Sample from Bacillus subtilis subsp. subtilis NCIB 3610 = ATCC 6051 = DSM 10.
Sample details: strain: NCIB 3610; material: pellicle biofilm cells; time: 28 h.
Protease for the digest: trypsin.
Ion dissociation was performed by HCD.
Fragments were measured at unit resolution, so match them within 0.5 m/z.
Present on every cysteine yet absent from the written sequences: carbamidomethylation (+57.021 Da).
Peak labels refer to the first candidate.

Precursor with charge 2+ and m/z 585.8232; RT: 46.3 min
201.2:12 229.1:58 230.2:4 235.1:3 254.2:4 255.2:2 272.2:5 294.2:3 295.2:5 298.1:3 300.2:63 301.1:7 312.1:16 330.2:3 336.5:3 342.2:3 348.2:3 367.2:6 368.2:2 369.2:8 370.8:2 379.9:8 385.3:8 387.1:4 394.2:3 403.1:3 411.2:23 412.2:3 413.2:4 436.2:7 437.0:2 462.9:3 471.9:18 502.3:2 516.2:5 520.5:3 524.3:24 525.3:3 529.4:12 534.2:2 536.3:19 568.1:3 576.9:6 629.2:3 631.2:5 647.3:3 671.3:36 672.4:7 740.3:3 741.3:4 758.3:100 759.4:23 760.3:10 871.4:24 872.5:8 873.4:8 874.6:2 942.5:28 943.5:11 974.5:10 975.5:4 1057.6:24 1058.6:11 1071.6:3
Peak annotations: 272.2 y2-H2O+; 298.1 b3+; 385.3 y3-H2O+; 403.1 y3+; 411.2 b4+; 412.2 b4+ isotope; 502.3 y4+; 536.3 y9++; 631.2 y5+; 873.4 y7+; 874.6 y7+ isotope; 974.5 y8+; 975.5 y8+ isotope; 1071.6 y9+
Best match: VPTLEEVLDR (90%)
Modified residues: none; Elemental formula: C51H87N13O18; Calculated monoisotopic mass: 1169.6292 Da; Explained intensity: 14%; Backbone bonds with an ion: 7 of 9; Protein: Glycerophosphodiester phosphodiesterase (glpQ, P37965); Neutral mass: 1169.632 Da